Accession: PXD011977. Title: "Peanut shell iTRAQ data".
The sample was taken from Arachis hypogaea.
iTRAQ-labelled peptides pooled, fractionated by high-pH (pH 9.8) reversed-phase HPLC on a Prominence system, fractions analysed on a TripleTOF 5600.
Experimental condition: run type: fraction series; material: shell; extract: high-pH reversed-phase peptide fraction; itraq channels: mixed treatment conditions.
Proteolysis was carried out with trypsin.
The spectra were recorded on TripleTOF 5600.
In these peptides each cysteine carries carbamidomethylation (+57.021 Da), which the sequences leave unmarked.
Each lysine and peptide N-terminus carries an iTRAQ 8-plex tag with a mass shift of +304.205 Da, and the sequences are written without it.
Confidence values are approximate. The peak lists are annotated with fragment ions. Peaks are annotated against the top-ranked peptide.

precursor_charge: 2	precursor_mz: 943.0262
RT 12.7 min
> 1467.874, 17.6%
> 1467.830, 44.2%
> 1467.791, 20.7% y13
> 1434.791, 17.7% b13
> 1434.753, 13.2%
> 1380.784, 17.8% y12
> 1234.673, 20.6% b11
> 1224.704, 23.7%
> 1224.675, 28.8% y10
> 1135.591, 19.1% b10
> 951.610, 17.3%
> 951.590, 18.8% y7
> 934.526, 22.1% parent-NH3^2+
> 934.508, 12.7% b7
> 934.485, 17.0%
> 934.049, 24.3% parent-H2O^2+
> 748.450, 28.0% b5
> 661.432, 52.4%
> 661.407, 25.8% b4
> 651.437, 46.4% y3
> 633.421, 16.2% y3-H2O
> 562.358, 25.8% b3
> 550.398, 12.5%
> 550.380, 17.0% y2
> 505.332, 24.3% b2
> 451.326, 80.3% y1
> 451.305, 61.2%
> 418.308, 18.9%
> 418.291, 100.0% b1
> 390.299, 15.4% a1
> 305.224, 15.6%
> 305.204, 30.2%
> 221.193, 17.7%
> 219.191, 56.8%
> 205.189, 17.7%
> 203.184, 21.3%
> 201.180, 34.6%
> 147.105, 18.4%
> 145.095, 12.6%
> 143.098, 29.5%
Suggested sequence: ISGVSGEGSGVTVK (0.99)
Modifications: only the fixed ones
Calculated mass: 1884.0778 Da
Mass error: -21.2 ppm
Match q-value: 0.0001
Source protein: OCEL domain-containing protein (Ahy_A09g046317, A0A445BPG3)
Neutral mass: 1884.038 Da
Residues whose order the peaks leave open: G6-E7, G8-G10